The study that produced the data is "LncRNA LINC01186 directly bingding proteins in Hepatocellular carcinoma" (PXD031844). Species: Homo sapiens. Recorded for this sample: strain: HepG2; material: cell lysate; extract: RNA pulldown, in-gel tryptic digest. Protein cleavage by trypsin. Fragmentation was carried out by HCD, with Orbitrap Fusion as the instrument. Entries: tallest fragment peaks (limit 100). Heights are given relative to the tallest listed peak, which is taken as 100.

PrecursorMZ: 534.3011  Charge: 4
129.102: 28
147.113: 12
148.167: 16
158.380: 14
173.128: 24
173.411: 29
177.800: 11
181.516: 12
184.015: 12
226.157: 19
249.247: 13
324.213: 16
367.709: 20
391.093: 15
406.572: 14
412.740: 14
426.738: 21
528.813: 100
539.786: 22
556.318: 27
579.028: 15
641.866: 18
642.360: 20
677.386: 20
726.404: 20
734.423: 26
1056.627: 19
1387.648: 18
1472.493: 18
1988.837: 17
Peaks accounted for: [(734.423, "y6"), (367.709, "y6²⁺"), (1056.627, "y9"), (528.813, "y9²⁺"), (641.866, "y11²⁺"), (677.386, "y12²⁺"), (556.318, "b5"), (426.738, "b8²⁺"), (539.786, "b10²⁺"), (226.157, "internal-PK")]
Leading candidate: AREAKQPAPEPPKPYSLVR
Confidence: fairly high, 90%
Alternatives: none
Modifications: none | Formula: C96H156N28O27 | Explained intensity: 47% | Cleavages seen: 5 of 18 | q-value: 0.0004 | Residues whose order the peaks leave open: A1-K5, Q6-P7, P9-E10, P11-K13, P14-R19